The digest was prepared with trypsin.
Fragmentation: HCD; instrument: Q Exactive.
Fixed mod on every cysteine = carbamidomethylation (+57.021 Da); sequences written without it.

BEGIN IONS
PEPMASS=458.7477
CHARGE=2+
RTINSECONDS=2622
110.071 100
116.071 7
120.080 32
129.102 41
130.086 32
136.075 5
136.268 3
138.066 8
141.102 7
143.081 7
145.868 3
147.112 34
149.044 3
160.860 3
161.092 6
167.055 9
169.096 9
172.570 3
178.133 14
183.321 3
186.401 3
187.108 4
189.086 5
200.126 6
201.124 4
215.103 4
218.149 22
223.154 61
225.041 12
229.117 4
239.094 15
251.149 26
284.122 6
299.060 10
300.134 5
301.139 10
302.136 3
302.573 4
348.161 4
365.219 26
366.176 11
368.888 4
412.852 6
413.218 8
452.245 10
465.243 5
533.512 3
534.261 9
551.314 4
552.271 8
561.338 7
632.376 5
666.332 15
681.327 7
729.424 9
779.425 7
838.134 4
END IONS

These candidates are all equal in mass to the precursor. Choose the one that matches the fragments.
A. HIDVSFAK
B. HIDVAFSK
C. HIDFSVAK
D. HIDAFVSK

Best fit: A

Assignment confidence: 0.99
Assigned peaks: 110.07 -> imm(H); 120.08 -> imm(F); 129.10 -> y1-H2O; 130.09 -> y1-NH3; 147.11 -> y1; 169.10 -> internal VS-H2O; 187.11 -> internal VS; 201.12 -> y2-NH3; 215.10 -> internal DV; 218.15 -> y2; 223.15 -> a2; 229.12 -> internal ID; 251.15 -> b2; 348.16 -> b3-H2O; 365.22 -> y3; 366.18 -> b3; 452.25 -> y4; 465.24 -> b4; 534.26 -> b5-H2O; 551.31 -> y5; 552.27 -> b5; 681.33 -> b6-H2O; 779.43 -> y7